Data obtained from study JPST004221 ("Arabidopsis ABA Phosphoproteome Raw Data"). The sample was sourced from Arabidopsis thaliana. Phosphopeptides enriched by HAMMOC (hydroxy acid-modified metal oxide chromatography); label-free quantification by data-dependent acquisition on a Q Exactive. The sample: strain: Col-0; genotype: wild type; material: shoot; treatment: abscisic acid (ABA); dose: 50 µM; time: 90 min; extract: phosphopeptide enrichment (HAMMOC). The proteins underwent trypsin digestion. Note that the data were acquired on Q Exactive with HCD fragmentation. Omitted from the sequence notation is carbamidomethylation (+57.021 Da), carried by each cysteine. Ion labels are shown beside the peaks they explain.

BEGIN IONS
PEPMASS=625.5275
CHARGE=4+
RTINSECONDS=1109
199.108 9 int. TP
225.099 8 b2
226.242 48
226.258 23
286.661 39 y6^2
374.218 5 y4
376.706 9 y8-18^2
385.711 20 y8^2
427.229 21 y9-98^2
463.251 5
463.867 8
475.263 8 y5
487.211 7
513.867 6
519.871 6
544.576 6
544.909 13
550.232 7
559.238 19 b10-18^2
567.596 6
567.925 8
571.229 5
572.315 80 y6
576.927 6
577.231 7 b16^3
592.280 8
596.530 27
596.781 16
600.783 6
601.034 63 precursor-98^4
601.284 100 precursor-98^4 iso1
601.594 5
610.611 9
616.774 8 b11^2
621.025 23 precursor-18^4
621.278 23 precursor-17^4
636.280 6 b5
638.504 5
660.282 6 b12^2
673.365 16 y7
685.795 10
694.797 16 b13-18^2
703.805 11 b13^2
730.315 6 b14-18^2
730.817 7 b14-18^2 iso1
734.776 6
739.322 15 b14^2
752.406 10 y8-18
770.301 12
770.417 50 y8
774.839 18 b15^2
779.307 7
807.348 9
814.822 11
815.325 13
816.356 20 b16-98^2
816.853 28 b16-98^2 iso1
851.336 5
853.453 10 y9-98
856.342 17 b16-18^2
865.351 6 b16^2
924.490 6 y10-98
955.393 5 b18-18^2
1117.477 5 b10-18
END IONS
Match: HSHHHHSSSTPSSAAT[Phospho]PTPTAGAR (prob. 55%) / HSHHHHS[Phospho]SSTPSSAATPTPTAGAR (prob. 10%) / HSHHHHSS[Phospho]STPSSAATPTPTAGAR (prob. 10%) / HSHHHHSSST[Phospho]PSSAATPTPTAGAR (prob. 10%)
The fragments leave the site open.
Precursor neutral mass: 2498.081 Da